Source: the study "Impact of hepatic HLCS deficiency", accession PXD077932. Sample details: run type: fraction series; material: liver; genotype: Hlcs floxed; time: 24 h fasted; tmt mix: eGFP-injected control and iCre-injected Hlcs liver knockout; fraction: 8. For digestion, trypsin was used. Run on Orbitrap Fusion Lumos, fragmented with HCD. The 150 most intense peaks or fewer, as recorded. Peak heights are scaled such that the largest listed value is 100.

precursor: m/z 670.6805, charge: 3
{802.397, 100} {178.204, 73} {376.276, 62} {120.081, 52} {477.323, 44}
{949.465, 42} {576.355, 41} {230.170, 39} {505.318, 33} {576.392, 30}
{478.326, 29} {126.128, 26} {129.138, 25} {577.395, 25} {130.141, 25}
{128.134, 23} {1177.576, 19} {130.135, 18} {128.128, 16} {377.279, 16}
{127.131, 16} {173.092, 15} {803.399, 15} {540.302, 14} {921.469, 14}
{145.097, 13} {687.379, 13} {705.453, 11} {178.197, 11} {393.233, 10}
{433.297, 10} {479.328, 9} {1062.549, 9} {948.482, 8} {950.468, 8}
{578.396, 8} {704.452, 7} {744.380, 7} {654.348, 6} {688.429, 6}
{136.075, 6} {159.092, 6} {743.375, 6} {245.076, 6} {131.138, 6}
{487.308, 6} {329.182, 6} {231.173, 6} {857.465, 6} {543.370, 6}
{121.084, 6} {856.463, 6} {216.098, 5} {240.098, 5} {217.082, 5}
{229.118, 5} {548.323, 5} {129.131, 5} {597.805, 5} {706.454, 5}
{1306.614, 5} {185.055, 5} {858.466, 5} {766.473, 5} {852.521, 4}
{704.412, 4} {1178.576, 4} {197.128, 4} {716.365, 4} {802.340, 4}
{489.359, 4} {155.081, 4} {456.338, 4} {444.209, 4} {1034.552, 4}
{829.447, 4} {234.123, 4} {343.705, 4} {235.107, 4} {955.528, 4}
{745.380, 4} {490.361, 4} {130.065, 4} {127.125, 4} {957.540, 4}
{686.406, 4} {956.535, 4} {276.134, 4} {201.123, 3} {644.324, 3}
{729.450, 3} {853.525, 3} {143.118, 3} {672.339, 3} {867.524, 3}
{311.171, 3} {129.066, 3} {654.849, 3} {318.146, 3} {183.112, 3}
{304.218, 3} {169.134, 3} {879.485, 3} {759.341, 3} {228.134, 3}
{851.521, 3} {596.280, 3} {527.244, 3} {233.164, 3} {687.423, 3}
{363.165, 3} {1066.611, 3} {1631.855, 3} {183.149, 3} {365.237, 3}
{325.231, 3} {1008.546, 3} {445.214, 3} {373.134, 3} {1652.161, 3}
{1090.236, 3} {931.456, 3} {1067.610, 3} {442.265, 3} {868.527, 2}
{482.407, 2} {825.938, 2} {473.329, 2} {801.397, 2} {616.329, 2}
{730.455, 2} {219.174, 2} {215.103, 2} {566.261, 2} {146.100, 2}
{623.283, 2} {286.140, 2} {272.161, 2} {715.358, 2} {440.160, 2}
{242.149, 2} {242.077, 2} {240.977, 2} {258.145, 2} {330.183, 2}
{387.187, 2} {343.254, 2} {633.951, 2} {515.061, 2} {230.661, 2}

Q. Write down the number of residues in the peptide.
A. Residue count: 12.

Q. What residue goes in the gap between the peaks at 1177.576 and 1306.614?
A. A gap of 129.038 fits glutamate (E), residue mass 129.043.

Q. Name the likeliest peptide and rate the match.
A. (+229.16)-YFFDFLDEQAEK(+229.16) [firm]

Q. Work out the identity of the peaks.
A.
802.397  b4
376.276  y1
120.081  imm(F)
949.465  b5
576.355  y3
230.170  tag ion
505.318  y2
126.128  tag reporter
129.138  tag reporter
130.141  tag reporter
128.134  tag reporter
1177.576  b7
130.135  tag reporter
128.128  tag reporter
377.279  y1 isotope
127.131  tag reporter
803.399  b4 isotope
540.302  b2
921.469  a5
393.233  b1
1062.549  b6
948.482  y6
950.468  b5 isotope
136.075  imm(Y)
245.076  internal-DE
131.138  tag reporter
487.308  y2-H2O
231.173  tag ion isotope
121.084  imm(F) isotope
217.082  internal-DE-CO
229.118  internal-LD
129.131  tag reporter
1306.614  b8
704.412  y4
1178.576  b7 isotope
1034.552  a6
343.705  y4-H2O 2+
127.125  tag reporter
686.406  y4-H2O
201.123  internal-LD-CO
365.237  a1
373.134  internal-DEQ
931.456  b5-H2O